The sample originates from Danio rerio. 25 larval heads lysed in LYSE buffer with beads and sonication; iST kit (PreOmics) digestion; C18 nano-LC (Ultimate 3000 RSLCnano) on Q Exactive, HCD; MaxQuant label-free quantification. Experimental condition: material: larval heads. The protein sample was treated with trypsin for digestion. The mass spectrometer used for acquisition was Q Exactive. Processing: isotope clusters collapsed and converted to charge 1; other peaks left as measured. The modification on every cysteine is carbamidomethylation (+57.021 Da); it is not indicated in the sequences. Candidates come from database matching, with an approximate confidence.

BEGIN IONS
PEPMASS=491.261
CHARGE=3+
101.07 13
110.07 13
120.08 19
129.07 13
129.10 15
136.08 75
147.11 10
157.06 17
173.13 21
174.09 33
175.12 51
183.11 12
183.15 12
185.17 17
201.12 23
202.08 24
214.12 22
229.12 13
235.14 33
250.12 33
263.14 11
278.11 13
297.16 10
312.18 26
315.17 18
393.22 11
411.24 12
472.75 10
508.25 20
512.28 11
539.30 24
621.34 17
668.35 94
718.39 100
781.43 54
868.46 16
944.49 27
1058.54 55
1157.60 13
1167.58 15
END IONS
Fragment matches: 175.12 -> y1, 312.18 -> y2, 411.24 -> y3, 539.30 -> y4, 668.35 -> y5, 781.43 -> y6, 944.49 -> y7, 472.75 -> y7++, 1058.54 -> y8, 1157.60 -> y9, 202.08 -> b2, 315.17 -> b3, 297.16 -> b3-H2O, 174.09 -> a2, 173.13 -> int. SL-CO, 183.11 -> int. SL-H2O, 201.12 -> int. SL, 214.12 -> int. VN, 250.12 -> int. NY-CO, 278.11 -> int. NY, 101.07 -> imm(Q), 110.07 -> imm(H), 136.08 -> imm(Y)
Candidate sequences:
1. NSLVNYIEQVHR	secure, 99%
Modified residues: none
Formula: C64H102N20O20
Calculated mass: 1470.7579 Da
Backbone bonds with an ion: 10 of 11
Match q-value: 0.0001
From protein: Carboxypeptidase E (cpe, Q6NSM5)
Location: 341-352
Taxon: Danio rerio
Precursor neutral mass: 1470.761 Da
Stretches of unproven order: N1-S2